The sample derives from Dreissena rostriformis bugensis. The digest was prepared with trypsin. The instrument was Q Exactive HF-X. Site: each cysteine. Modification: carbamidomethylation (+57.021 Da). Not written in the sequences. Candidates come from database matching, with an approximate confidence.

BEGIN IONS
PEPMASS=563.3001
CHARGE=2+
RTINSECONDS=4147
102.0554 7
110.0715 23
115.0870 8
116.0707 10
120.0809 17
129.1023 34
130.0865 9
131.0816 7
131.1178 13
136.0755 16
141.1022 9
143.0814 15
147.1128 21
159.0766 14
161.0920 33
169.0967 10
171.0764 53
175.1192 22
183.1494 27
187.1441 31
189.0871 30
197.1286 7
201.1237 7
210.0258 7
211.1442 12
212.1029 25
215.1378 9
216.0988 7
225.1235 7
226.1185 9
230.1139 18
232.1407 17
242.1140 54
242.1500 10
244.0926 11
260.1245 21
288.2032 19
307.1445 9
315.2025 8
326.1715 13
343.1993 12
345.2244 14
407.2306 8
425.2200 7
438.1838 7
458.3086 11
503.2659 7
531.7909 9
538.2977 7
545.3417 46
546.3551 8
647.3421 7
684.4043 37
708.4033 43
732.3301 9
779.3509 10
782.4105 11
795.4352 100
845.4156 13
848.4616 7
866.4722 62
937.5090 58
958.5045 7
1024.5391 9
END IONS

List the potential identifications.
{"TSAASYSLIGR": "99%"}

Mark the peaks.
  115.0870 internal-AA-CO
  131.0816 internal-SA-CO
  136.0755 imm(Y)
  143.0814 internal-AA
  159.0766 internal-SA
  161.0920 a2+
  171.0764 b2-H2O+
  175.1192 y1+
  189.0871 b2+
  201.1237 internal-SL
  212.1029 internal-SAA-H2O
  230.1139 internal-SAA
  232.1407 y2+
  242.1140 b3-H2O+
  260.1245 b3+
  345.2244 y3+
  458.3086 y4+
  545.3417 y5+
  708.4033 y6+
  795.4352 y7+
  848.4616 y8-H2O+
  866.4722 y8+
  937.5090 y9+
  1024.5391 y10+

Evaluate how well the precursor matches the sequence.
The m/z should be 563.2986 in theory, so the error is +2.7 ppm.

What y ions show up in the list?
y1, y2, y3, y4, y5, y6, y7, y8, y9 and y10.

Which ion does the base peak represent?
That peak, m/z 795.4352, is y7+: the last 7 residues (SYSLIGR), charge 1+.

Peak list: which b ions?
b2 and b3.